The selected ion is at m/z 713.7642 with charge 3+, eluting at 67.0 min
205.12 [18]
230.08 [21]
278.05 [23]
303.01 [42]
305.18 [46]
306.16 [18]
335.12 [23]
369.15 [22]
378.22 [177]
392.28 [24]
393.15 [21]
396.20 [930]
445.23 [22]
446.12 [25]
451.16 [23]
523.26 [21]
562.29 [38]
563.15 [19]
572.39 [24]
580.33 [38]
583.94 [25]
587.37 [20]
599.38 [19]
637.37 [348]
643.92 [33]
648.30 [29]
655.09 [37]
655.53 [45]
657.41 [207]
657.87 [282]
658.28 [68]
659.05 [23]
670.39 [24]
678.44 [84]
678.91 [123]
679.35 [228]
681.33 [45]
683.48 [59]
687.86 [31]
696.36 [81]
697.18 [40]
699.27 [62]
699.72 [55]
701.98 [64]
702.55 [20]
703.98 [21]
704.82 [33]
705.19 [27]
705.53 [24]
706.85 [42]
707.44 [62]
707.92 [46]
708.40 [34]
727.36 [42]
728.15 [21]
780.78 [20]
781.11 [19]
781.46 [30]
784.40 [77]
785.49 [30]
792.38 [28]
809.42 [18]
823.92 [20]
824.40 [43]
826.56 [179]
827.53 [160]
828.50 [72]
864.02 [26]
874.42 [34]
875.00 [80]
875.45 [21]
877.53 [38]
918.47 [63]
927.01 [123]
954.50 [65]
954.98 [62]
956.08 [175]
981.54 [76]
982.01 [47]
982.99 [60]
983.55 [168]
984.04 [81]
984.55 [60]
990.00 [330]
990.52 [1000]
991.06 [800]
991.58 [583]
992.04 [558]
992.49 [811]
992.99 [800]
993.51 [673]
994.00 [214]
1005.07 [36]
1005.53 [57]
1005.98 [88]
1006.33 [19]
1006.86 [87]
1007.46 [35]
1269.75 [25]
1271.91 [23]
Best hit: [+304.2071]-STSFGPK[+304.2071]PATGLVLR, 90%
Molecular formula: C85[13C]14H165N21[15N]4O26; Backbone bonds with an ion: 7 of 14; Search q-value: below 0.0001; Protein: HTH domain of SpoOJ/ParA/ParB/repB family protein (KY5_1692, A0A291Q4K7); Protein positions: 407-421; Protein's organism: Streptomyces formicae; Observed mass: 2138.271 Da
Fragment assignments: 392.28: b1 | 562.29: b3-H2O | 563.15: b3-H2O iso1 | 580.33: b3 | 657.87: b7²⁺ | 678.91: y10²⁺ | 727.36: b4 | 784.40: b5 | 785.49: b5 iso1 | 826.56: y8 | 927.01: b13²⁺ | 983.55: b14²⁺

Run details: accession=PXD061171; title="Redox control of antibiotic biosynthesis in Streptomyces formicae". The specimen is from Streptomyces formicae. Recorded for this sample: material: whole-cell biomass; medium: SFM agar; time: 5 days growth. The peptides result from digestion with trypsin. MS instrument: Orbitrap Eclipse | fragmentation: CID. The fragment scans are low resolution (about ±0.5 m/z).